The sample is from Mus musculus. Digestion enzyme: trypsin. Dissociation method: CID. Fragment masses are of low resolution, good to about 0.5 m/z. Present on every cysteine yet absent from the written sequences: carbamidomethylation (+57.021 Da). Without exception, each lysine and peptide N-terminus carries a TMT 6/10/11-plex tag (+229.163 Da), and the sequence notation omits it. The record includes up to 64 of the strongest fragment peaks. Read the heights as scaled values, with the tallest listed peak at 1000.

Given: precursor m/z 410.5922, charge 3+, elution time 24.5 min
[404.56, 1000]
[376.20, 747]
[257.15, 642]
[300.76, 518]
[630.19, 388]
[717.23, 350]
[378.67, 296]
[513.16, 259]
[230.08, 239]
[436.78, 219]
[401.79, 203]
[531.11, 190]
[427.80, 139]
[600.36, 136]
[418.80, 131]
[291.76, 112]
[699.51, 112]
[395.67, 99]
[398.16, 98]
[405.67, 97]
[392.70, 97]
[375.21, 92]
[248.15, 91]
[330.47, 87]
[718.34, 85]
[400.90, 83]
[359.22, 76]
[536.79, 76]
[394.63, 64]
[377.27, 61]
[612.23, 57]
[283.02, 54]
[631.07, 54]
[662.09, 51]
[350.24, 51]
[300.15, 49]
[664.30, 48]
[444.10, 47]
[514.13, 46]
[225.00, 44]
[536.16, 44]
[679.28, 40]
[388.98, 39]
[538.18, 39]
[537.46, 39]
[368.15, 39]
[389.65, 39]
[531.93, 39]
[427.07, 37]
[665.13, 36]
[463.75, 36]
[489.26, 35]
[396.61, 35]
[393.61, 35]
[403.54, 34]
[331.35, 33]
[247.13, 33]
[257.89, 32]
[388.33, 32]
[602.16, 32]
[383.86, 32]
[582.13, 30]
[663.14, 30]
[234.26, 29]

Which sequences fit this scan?
LTSVSHK 0.95

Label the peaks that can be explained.
300.76  y3++
376.20  y1
377.27  y1 isotope
404.56  p-H2O+++
418.80  b6-H2O++
427.80  b6++
513.16  y2
514.13  y2 isotope
531.11  b3
531.93  b3 isotope
600.36  y3
630.19  b4
631.07  b4 isotope
717.23  b5
718.34  b5 isotope